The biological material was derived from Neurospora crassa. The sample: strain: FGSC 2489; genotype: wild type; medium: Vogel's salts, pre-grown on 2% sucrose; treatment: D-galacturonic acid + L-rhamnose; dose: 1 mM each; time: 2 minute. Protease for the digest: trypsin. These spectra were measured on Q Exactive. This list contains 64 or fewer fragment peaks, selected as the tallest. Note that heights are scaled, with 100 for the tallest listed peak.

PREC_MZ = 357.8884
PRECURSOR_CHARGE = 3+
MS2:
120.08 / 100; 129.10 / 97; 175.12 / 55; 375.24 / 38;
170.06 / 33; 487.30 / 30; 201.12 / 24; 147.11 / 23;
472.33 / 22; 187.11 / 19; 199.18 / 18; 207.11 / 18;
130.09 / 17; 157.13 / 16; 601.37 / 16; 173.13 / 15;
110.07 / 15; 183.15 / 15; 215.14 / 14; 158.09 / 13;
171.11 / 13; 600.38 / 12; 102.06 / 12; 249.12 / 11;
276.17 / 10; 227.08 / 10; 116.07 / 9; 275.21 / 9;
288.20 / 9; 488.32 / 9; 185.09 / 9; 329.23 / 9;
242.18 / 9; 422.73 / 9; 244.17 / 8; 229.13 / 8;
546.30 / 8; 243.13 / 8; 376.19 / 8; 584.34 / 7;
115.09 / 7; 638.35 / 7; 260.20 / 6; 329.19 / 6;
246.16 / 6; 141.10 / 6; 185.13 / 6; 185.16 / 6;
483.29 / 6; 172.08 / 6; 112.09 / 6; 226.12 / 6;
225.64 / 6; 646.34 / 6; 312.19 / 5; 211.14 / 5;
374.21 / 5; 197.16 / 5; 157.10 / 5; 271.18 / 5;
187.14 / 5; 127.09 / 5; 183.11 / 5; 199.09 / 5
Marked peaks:
175.12 → y1
288.20 → y2
375.24 → y3
488.32 → y4
483.29 → b5
584.34 → b6
158.09 → y1-17
271.18 → y2-17
112.09 → imm R-17
Leading candidate: KPLSGTLSIR, 99%
Elemental formula: C47H86N14O14
Precursor mass error: -1.3 ppm
Cleavages seen: 5 of 9
Source protein: Protein kinase C-like (NCU06544, P87253)
Position in protein: 244-253
Taxon: Neurospora crassa
Residues whose order the peaks leave open: K1-G5